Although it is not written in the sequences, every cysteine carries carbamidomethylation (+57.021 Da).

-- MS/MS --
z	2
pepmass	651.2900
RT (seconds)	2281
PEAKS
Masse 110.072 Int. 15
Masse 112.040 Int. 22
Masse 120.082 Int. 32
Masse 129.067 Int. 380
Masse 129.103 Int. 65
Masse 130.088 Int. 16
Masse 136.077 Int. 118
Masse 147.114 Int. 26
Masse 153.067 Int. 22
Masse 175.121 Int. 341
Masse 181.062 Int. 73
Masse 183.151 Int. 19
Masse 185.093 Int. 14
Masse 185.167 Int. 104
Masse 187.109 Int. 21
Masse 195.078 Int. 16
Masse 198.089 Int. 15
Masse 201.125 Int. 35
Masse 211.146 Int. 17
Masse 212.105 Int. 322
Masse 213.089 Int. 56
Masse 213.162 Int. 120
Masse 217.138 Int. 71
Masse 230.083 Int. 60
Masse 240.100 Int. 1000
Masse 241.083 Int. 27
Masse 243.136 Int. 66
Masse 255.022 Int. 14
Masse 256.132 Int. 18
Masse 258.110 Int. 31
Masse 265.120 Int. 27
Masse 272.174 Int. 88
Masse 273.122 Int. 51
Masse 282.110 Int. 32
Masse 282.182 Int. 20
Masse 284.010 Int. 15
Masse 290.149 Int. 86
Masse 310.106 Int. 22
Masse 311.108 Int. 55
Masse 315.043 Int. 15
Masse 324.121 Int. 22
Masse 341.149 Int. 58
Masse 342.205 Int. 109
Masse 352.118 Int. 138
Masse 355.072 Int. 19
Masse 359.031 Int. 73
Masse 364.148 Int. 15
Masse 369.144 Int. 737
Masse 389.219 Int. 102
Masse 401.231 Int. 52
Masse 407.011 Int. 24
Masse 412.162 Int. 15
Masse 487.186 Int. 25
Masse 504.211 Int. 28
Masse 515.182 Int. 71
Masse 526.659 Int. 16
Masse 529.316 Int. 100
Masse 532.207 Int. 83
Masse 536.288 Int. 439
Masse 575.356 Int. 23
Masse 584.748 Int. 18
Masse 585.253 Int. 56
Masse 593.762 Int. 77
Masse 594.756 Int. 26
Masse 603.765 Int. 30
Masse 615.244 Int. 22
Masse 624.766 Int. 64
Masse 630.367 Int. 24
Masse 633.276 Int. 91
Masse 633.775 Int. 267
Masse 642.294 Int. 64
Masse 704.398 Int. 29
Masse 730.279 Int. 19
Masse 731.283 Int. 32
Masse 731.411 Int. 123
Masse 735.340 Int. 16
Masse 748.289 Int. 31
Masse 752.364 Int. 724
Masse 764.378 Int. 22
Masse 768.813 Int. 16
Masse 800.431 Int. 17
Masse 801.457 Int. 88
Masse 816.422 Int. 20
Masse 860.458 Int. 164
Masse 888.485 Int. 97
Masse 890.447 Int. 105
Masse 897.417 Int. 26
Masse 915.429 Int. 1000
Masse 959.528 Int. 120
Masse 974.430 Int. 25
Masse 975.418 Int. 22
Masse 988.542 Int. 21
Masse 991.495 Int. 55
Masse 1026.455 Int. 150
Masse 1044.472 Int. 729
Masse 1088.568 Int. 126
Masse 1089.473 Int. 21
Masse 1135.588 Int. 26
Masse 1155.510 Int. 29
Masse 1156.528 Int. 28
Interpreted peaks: 120.08: imm F; 136.08: imm Y; 175.12: y1; 240.10: b2-H2O; 241.08: b2-NH3; 258.11: b2; 265.12: int(YT); 273.12: y2-NH3; 290.15: y2; 369.14: b3-H2O; 389.22: y3; 532.21: b4-H2O; 536.29: y4; 735.34: y6-NH3; 748.29: b6-H2O; 752.36: y6; 897.42: y7-H2O; 915.43: y7; 1026.46: y8-H2O; 1044.47: y8; 1155.51: y9-NH3
Proposed peptide: (ac)-SQEYTDFVDR
ID confidence: 99%
Modifications: acetylation on the N-terminus
Elemental formula: C56H80N14O22
Calculated monoisotopic mass: 1300.5572 Da
Mass error: +6.4 ppm
Protein: BMP/retinoic acid-inducible neural-specific protein 3 (BRINP3, Q76B58)
Protein positions: 57-66
Protein's organism: Homo sapiens

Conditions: The analysed material came from Homo sapiens. Proteolytic enzyme: trypsin. Fragmentation = HCD.